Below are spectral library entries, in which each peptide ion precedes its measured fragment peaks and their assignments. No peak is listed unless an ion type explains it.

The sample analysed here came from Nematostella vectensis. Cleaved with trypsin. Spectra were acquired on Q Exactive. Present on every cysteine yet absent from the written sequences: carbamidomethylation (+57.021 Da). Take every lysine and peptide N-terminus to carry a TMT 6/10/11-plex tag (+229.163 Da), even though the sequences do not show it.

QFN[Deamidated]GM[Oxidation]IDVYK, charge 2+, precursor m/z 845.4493
620.32	100 [b3]
230.17	82 [intact tag]
1006.57	63 [y7-CH4SO]
358.23	50 [b1]
638.40	40 [y3]
376.27	38 [y1]
988.49	23 [b7-CH4SO]
539.34	22 [y2]
505.30	21 [b2]
330.23	20 [a1]
1121.60	19 [y8-CH4SO]
1268.67	15 [y9-CH4SO]
477.30	13 [a2]
753.43	11 [y4]
1070.57	8 [y7]
866.51	6 [y5]
136.08	6 [immonium Y]
677.34	6 [b4]
1250.62	5 [b9-CH4SO]
1087.56	5 [b8-CH4SO]
949.55	5 [y6-CH4SO]
592.33	5 [a3]
1052.48	4 [b7]
120.08	4 [immonium F]
873.46	4 [b6-CH4SO]
760.38	3 [b5-CH4SO]
ID confidence: secure

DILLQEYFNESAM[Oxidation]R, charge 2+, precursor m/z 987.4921
345.20	100 [b1]
230.17	80 [intact tag]
571.36	64 [b3]
458.28	62 [b2]
175.12	44 [y1]
684.45	33 [b4]
430.29	32 [a2]
120.08	29 [immonium F]
941.55	27 [b6]
416.22	22 [y4-CH4SO]
136.08	20 [immonium Y]
955.50	19 [prec-CH4SO++]
812.51	19 [b5]
1104.61	16 [b7]
1339.62	16 [y11-CH4SO]
1098.48	15 [y9-CH4SO]
1226.55	14 [y10-CH4SO]
158.09	12 [y1-NH3]
969.44	10 [y8-CH4SO]
112.09	10 [immonium R-NH3]
543.37	10 [a3]
806.38	9 [y7-CH4SO]
1452.70	8 [y12-CH4SO]
1251.68	6 [b8]
659.31	6 [y6-CH4SO]
ID confidence: secure

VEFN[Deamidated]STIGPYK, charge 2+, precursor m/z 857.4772
230.17	100 [intact tag]
376.27	35 [y1]
693.41	34 [y4]
720.38	22 [b4]
458.28	16 [b2]
908.45	14 [b6]
329.24	14 [b1]
994.57	13 [y7]
301.24	12 [a1]
636.39	12 [y3]
136.08	11 [immonium Y]
120.08	9 [immonium F]
1021.54	9 [b7]
890.44	6 [b6-H2O]
1109.60	6 [y8]
1385.72	6 [y10]
806.49	6 [y5]
807.40	5 [b5]
1256.67	4 [y9]
430.28	4 [a2]
369.21	4 [internal-TIGP]
ID confidence: secure